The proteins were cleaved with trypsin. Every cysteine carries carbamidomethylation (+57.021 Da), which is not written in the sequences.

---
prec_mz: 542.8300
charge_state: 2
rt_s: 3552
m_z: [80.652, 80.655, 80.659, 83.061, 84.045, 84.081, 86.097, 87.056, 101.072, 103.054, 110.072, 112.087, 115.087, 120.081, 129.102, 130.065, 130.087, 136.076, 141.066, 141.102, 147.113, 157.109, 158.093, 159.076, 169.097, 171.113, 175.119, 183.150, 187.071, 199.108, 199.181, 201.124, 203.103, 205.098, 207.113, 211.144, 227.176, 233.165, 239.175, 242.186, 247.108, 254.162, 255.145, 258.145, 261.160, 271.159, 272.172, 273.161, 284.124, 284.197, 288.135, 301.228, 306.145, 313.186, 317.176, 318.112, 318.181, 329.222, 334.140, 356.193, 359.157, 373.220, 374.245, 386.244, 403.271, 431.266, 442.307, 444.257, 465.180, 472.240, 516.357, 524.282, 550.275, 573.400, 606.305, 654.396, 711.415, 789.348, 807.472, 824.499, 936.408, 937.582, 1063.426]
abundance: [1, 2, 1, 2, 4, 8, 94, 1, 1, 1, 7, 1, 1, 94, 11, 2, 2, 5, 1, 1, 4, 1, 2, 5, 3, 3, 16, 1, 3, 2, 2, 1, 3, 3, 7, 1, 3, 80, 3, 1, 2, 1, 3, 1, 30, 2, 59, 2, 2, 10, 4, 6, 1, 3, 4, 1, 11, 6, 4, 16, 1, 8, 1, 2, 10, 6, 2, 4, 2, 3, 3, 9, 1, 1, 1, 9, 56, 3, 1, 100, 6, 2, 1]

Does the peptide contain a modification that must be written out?
No reportable modification.

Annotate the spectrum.
175.119 (y1), 373.220 (y3), 444.257 (y4), 271.159 (y5^2+), 654.396 (y6), 711.415 (y7), 824.499 (y8), 937.582 (y9), 261.160 (b2), 374.245 (b3), 431.266 (b4), 157.109 (y1-H2O), 158.093 (y1-NH3), 356.193 (y3-NH3), 524.282 (y5-NH3), 807.472 (y8-NH3), 233.165 (a2), 403.271 (a4), 141.102 (int PA-CO), 169.097 (int PA), 171.113 (int LG), 183.150 (int LP-CO), 199.108 (int PT), 199.181 (int IL-CO), 211.144 (int LP), 227.176 (int IL), 284.197 (int ILG), 86.097 (immonium L/I), 112.087 (immonium R-NH3), 120.081 (immonium F)

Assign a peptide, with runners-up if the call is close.
#1 FILGLPAPTR, 95%

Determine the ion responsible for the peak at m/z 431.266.
Peak at m/z 431.266, assigned b4: the first 4 residues (FILG), charge 1+.